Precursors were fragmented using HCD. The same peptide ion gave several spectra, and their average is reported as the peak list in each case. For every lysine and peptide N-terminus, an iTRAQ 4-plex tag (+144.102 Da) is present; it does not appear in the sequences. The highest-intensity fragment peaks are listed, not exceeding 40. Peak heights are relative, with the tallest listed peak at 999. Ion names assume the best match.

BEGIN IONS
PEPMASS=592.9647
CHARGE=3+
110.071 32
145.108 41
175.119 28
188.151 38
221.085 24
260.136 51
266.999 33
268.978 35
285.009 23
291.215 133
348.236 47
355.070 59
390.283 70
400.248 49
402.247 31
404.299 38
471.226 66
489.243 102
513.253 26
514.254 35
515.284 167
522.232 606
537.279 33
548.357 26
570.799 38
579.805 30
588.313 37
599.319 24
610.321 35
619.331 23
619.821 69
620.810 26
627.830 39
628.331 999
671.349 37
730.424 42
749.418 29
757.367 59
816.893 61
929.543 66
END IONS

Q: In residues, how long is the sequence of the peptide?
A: 12 residues.

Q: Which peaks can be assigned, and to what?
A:
m/z 175.12: y1
m/z 537.28: y4
m/z 757.37: y6
m/z 515.28: y7++
m/z 579.81: y8++
m/z 628.33: y9++
m/z 260.14: b1
m/z 522.23: b3
m/z 620.81: b8++
m/z 570.80: y8-H2O++
m/z 619.33: y9-H2O++
m/z 619.82: y9-NH3++
m/z 402.25: EK internal
m/z 145.11: intact tag

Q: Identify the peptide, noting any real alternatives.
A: DFDPEKGYTFNR
Assignment confidence: near certain, 99%

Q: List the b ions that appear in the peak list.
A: b1, b3 and b8.

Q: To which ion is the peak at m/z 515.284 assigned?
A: The ion observed at m/z 515.284 is y7++. It represents the last 7 residues (KGYTFNR), charge 2+.

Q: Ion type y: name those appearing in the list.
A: y1, y4, y6, y7, y8 and y9.